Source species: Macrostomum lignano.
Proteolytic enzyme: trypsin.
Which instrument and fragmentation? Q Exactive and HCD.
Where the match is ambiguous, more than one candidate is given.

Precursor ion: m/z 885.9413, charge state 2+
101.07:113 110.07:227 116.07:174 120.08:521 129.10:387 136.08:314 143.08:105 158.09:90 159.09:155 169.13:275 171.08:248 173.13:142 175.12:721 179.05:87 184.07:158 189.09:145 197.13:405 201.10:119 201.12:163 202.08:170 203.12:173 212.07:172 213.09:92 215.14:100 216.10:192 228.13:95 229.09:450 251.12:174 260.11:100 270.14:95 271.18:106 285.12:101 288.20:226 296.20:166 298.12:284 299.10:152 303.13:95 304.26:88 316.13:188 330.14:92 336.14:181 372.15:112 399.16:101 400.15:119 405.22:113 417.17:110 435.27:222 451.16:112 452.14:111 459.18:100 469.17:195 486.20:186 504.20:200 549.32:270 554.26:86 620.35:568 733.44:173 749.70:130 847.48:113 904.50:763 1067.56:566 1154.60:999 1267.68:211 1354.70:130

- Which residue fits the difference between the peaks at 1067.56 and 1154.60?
  Delta = 87.04; match: serine (S) (residue mass 87.03).

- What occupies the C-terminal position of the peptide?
  Arginine, written R.

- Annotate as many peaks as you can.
  175.12 = y1 +R; 288.20 = y2 +L; 435.27 = y3 +F; 549.32 = y4 +N; 620.35 = y5 +A; 733.44 = y6 +I; 847.48 = y7 +N; 904.50 = y8 +G; 1067.56 = y9 +Y; 1154.60 = y10 +S; 1267.68 = y11 +L; 1354.70 = y12 +S; 189.09 = b2 +ST; 303.13 = b3 +N; 417.17 = b4 +N; 504.20 = b5 +S; 158.09 = y1-NH3; 271.18 = y2-NH3; 171.08 = b2-H2O; 285.12 = b3-H2O; 399.16 = b4-H2O; 400.15 = b4-NH3; 486.20 = b5-H2O; 173.13 = int(SL-CO); 184.07 = int(NS-H2O); 201.10 = int(NN-CO); 201.12 = int(SL); 202.08 = int(NS); 216.10 = int(TN); 228.13 = int(NI); 229.09 = int(NN); 298.12 = int(NNS-H2O); 316.13 = int(NNS); 330.14 = int(TNN); 120.08 = imm. F; 136.08 = imm. Y

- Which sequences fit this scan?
  1. STNNSLSYGNIANFLR | 0.99